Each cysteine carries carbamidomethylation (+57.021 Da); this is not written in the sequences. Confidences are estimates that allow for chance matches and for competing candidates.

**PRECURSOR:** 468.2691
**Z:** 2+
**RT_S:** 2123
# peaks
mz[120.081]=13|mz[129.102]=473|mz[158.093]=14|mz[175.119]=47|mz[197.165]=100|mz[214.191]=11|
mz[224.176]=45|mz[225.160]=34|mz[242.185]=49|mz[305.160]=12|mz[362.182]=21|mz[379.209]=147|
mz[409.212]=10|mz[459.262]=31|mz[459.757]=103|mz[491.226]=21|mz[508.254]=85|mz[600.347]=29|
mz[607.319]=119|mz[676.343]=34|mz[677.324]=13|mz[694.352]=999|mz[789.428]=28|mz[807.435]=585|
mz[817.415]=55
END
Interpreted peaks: 175.119: y1; 379.209: y3; 508.254: y4; 607.319: y5; 694.352: y6; 807.435: y7; 242.185: b2; 158.093: y1-NH3; 305.160: y2-NH3; 362.182: y3-NH3; 491.226: y4-NH3; 676.343: y6-H2O; 677.324: y6-NH3; 789.428: y7-H2O; 224.176: b2-H2O; 225.160: b2-NH3; 214.191: a2; 459.262: precursor-H2O^2; 459.757: precursor-NH3^2; 120.081: imm(F)
Proposed sequence: KLSVEGFR (prob. 99%)
PTMs: none
Formula: C42H70N12O12
Calculated monoisotopic mass: 934.5236 Da
Intensity explained: 78%
Bond coverage: 6 of 7
Protein match: Inositol hexakisphosphate kinase 3 (IP6K3, Q96PC2)
Protein positions: 274-281
Measured neutral mass: 934.524 Da

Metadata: The sample comes from Homo sapiens. Proteolysis: trypsin. Precursors were fragmented using HCD.